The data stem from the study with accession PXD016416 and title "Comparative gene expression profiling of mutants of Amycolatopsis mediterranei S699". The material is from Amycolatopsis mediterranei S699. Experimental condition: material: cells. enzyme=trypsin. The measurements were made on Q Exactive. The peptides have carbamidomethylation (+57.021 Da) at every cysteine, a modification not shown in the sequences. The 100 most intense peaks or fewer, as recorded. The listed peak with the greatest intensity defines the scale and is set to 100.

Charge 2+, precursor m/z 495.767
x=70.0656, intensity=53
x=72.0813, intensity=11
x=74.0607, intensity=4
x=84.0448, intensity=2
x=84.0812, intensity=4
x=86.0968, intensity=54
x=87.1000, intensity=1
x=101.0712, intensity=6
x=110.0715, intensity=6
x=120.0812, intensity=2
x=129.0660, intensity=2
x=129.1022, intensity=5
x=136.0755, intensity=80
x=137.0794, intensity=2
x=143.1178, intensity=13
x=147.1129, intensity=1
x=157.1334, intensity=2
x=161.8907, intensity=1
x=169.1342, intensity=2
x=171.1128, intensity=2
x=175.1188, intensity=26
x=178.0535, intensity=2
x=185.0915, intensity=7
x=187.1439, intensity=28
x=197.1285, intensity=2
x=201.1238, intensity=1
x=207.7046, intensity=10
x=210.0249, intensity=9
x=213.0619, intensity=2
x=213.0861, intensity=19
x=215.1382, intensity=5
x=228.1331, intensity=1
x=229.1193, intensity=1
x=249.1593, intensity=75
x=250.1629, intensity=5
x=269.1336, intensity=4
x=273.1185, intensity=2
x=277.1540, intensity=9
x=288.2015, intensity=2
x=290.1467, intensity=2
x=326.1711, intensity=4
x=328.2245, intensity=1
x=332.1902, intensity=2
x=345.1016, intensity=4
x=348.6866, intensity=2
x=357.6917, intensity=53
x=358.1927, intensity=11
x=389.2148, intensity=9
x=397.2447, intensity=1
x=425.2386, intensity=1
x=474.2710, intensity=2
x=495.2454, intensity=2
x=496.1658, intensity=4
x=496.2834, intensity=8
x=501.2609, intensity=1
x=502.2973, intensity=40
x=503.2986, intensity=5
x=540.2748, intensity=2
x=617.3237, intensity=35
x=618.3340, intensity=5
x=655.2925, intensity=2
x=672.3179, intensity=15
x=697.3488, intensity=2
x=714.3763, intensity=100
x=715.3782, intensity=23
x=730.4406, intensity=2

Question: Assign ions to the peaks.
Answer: 175.1188: y1 +R, 290.1467: y2 +D, 389.2148: y3 +V, 502.2973: y4 +L, 617.3237: y5 +D, 714.3763: y6 +P, 357.6917: y6++, 277.1540: b2 +YL, 273.1185: y2-NH3, 697.3488: y6-NH3, 348.6866: y6-H2O++, 249.1593: a2, 185.0915: int(PD-CO), 201.1238: int(DL-CO), 213.0861: int(PD), 229.1193: int(DL), 326.1711: int(LPD), 425.2386: int(PDLV), 70.0656: imm P, 72.0813: imm V, 86.0968: imm L/I, 136.0755: imm Y, 87.1000: imm L/I M+1, 137.0794: imm Y M+1, 250.1629: a2 M+1, 358.1927: y6++ M+1, 503.2986: y4 M+1, 715.3782: y6 M+1

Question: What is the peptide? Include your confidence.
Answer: YLPDLVDR
Posterior probability: 99%

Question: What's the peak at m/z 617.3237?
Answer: At m/z 617.3237: y5, corresponding to the last 5 residues (DLVDR), charge 1+.

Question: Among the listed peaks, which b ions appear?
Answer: b2.